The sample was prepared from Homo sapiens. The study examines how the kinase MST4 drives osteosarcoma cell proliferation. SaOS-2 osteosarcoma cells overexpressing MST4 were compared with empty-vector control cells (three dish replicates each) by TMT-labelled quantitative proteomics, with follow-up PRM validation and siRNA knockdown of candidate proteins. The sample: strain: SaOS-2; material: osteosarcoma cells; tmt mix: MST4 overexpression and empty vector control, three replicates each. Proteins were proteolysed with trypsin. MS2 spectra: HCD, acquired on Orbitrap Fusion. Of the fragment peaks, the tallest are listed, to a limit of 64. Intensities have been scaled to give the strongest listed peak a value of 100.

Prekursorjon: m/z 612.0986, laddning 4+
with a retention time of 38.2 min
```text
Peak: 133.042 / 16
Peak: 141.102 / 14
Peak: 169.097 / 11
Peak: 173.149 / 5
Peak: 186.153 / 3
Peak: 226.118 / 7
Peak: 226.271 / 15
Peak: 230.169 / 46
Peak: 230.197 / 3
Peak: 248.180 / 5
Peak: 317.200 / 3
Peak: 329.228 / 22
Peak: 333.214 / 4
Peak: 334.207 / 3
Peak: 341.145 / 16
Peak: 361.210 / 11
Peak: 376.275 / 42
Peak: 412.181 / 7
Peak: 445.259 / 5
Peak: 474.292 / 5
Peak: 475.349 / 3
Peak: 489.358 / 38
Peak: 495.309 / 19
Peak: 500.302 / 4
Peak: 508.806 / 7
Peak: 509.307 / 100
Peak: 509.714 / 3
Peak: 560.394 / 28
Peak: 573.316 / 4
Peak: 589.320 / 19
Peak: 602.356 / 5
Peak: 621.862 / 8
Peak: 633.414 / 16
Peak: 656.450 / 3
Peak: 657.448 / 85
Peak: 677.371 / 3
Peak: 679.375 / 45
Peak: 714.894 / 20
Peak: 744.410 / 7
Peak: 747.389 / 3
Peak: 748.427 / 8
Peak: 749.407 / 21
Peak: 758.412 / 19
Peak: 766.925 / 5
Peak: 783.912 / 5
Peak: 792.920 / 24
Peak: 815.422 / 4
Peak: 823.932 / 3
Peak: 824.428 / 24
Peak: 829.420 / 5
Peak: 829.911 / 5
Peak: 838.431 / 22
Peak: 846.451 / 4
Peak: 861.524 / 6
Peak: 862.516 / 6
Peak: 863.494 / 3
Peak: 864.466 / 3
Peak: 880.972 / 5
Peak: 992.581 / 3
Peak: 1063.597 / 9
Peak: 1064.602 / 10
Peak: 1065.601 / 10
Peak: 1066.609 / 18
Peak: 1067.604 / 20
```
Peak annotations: imm(C(cam)) at 133.042, internal-PA-28 at 141.102, internal-PA at 169.097, internal-PQ at 226.118, tag ion at 230.169, b_1 at 317.200, y_4^2 at 329.228, internal-PQD at 341.145, y_1 at 376.275, internal-PQDA at 412.181, b_2 at 445.259, y_2 at 489.358, b_5-18^2 at 500.302, b_5^2 at 509.307, y_3 at 560.394, b_3 at 573.316, b_7^2 at 621.862, y_4 at 657.448, b_8^2 at 679.375, b_9^2 at 714.894, b_10-18^2 at 749.407, b_10^2 at 758.412, b_11-18^2 at 829.420, b_11-17^2 at 829.911, b_11^2 at 838.431
Peptide candidates: {"[TMT6plex]-SQQSK[TMT6plex]PQDASC[Carbamidomethyl]LPALK[TMT6plex]": "99%"}
Formula: C97[13C]12H184N25[15N]3O32S | Calculated mass: 2444.3666 Da | Error: -0.5 ppm | Matched intensity: 66% | Bond coverage: 13 of 15 | Source protein: Presequence protease, mitochondrial (PITRM1, Q5JRX3) | Protein positions: 546-561 | Precursor neutral mass: 2444.365 Da